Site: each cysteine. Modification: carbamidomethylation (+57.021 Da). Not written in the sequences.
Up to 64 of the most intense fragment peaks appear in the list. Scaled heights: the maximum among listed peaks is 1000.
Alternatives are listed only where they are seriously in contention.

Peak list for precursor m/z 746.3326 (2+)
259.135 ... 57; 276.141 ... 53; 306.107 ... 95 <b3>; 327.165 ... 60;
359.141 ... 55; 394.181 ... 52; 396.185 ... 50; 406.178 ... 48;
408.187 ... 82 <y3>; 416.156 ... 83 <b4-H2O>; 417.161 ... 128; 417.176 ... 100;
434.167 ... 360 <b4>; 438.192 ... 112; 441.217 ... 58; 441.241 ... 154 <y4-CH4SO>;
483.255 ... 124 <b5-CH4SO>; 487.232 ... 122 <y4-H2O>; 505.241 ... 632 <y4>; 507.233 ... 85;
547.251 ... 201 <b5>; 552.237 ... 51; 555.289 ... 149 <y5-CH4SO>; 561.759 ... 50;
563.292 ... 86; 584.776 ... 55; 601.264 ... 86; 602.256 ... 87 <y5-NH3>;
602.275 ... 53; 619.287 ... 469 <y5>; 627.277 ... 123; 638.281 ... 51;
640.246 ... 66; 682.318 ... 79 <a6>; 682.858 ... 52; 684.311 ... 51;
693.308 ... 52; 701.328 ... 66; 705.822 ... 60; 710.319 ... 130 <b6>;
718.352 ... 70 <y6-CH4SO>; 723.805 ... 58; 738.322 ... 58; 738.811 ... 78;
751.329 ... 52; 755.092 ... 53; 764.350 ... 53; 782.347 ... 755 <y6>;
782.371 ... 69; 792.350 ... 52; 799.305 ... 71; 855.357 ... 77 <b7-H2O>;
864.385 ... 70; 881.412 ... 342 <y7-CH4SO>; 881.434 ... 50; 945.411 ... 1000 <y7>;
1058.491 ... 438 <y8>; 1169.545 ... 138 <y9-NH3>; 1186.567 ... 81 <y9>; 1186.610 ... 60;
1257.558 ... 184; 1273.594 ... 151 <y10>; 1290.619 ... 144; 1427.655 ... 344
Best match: M(ox)ASQIYYNPNM(ox)K (near certain, 99%)
Modifications: oxidation on M1 and oxidation on M11
Mass error: -1.8 ppm
Intensity explained: 65%
Bond coverage: 8 of 11
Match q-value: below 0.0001
Precursor neutral mass: 1490.651 Da

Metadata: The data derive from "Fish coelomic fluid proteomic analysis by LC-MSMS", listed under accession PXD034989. Protein cleavage by trypsin. Data were collected on timsTOF Pro.